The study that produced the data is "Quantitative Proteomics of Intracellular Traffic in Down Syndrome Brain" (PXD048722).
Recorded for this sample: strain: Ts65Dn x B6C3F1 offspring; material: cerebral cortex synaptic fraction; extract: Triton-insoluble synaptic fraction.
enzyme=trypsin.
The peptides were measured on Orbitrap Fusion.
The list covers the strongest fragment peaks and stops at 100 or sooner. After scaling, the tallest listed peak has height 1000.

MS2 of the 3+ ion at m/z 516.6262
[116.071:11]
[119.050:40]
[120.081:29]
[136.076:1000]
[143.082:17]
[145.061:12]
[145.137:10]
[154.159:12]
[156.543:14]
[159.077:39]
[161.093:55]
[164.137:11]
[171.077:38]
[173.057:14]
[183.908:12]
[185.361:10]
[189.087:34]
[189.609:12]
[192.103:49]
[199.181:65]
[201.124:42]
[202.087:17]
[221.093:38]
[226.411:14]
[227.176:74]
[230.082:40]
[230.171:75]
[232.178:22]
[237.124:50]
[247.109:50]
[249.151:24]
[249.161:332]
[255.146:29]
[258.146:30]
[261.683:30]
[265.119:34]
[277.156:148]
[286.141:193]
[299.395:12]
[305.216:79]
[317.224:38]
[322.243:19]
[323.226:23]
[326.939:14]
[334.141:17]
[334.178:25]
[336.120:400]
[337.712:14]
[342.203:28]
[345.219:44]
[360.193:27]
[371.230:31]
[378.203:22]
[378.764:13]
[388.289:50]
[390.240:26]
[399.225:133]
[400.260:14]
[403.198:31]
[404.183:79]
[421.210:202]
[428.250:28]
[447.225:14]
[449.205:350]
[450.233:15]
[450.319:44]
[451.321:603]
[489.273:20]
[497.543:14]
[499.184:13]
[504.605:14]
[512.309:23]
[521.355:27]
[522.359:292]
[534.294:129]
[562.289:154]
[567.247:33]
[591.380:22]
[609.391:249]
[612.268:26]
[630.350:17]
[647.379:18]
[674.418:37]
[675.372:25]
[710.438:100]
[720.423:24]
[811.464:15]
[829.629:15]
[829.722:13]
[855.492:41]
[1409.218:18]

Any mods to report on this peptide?
Yes, report a TMTpro tag on K11.

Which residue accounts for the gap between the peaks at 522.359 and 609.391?
The peaks are 87.032 apart, matching serine (S) with residue mass 87.032.

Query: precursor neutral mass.
Taking the proton mass 1.00728 off the m/z and then multiplying by 3 gives 1546.857 Da.

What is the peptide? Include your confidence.
1. IYGDIIYTSAK(tmtpro), 0.99

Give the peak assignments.
136.076 -> imm(Y); 145.061 -> int. GD-CO; 159.077 -> int. SA; 161.093 -> int. TS-CO; 171.077 -> int. TS-H2O; 173.057 -> int. GD; 189.087 -> int. TS; 199.181 -> int. II-CO; 221.093 -> int. YG; 227.176 -> int. II; 237.124 -> int. YT-CO; 247.109 -> int. YT-H2O; 249.161 -> a2; 261.683 -> y2 2+; 265.119 -> int. YT; 277.156 -> b2; 286.141 -> int. GDI; 305.216 -> tag ion; 334.178 -> b3; 336.120 -> int. YGD; 342.203 -> int. DII; 360.193 -> int. IYT-H2O; 378.203 -> int. IYT; 390.240 -> int. IIY; 399.225 -> int. GDII; 421.210 -> a4; 428.250 -> y5-H2O 2+; 449.205 -> b4; 451.321 -> y1; 522.359 -> y2; 534.294 -> a5; 562.289 -> b5; 591.380 -> y3-H2O; 609.391 -> y3; 647.379 -> a6; 675.372 -> b6; 710.438 -> y4; 855.492 -> y5-H2O